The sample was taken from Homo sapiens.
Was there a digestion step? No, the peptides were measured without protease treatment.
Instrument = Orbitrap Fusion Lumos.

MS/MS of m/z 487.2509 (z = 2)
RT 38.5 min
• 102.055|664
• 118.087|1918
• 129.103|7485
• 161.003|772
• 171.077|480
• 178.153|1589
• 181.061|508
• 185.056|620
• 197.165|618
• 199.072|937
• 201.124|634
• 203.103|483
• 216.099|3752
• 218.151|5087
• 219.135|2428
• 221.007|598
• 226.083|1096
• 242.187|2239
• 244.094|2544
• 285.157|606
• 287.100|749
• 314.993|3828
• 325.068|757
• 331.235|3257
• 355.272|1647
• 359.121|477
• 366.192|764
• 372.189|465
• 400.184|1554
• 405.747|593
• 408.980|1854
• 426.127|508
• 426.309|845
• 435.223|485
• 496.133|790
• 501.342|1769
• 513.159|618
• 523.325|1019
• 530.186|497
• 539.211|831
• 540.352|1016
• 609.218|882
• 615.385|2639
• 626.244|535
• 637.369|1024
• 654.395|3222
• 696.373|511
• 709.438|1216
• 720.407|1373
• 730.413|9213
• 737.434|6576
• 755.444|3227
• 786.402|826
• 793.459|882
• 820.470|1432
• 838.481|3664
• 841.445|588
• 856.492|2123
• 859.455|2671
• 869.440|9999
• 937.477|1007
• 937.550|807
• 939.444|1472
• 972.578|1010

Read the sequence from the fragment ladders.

The neutral mass calculated from the precursor m/z 487.2509 and charge 2+ is 972.487 Da.

y series, C-terminal residue first, counted from water plus a proton (19.018):
y2 218.151: +199.133 = maybe A + K; order not shown
y3 331.235: +113.084 = L/I
y5 501.342: +170.107 = maybe A + V, or G + L/I; order not shown
y6 615.385: +114.043 = N
y7 730.413: +115.028 = D
y8 859.455: +129.042 = E
Whole peptide (MH+) minus the last y ion: 114.04 = N

b series, N-terminal residue first, counted from a proton (1.007):
b2 244.094: +243.087 = maybe D + Q, or E + N, or G + W; order not shown
b3 359.121: +115.027 = D
b5 530.186: +171.065 = maybe G + N; order not shown

The complement of y 501.342 lies 57.03 from b 530.186: G
The complement of y 331.235 lies 113.08 from b 530.186: L/I

Together the steps give NEDNGLL<gap 199.133>, with each open stretch written as its mass. L = Leu or Ile.

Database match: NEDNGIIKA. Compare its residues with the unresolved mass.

199.133 = KA (calculated 199.132)
Calculated mass 972.488 Da; observed 972.487 Da.

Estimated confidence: 99%
Fragment annotation: 218.15 [y(2)]; 331.24 [y(3)]; 501.34 [y(5)]; 615.39 [y(6)]; 730.41 [y(7)]; 859.46 [y(8)]; 244.09 [b(2)]; 359.12 [b(3)]; 530.19 [b(5)]; 201.12 [y(2)-NH3]; 426.31 [y(4)-H2O]; 841.45 [y(8)-H2O]; 226.08 [b(2)-H2O]; 513.16 [b(5)-NH3]; 626.24 [b(6)-NH3]; 216.10 [a(2)]; 285.16 [internal NGI]; 287.10 [internal DNG]; 355.27 [internal IIK]; 400.18 [internal DNGI]; 102.06 [immonium E]